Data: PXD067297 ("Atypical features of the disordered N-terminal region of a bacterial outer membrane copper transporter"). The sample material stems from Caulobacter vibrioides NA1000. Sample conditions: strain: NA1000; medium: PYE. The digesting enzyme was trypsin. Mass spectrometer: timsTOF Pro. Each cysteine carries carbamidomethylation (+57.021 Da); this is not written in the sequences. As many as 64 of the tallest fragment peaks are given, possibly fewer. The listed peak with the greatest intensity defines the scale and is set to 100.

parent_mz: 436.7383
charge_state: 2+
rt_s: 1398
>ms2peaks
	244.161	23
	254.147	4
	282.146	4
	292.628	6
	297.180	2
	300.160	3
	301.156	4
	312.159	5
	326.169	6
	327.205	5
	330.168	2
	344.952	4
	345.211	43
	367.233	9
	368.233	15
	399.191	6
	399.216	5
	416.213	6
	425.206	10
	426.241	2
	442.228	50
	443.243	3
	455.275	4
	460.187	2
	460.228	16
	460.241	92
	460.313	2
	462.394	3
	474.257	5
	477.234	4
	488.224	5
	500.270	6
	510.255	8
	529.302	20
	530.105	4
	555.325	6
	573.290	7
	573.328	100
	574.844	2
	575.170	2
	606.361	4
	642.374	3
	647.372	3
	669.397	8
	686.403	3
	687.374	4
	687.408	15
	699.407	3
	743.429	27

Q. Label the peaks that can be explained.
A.
573.33  y5
460.24  y4
442.23  y4-H2O
345.21  y3
743.43  y7
244.16  y2
510.26  b5-H2O
327.21  y3-H2O
282.15  b3-H2O
686.40  y6
300.16  b3
330.17  internal IDT

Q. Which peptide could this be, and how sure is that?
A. EGLIDTPK (confidence 0.99)

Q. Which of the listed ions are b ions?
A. b3.

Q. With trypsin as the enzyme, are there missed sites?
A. Missed sites: 0.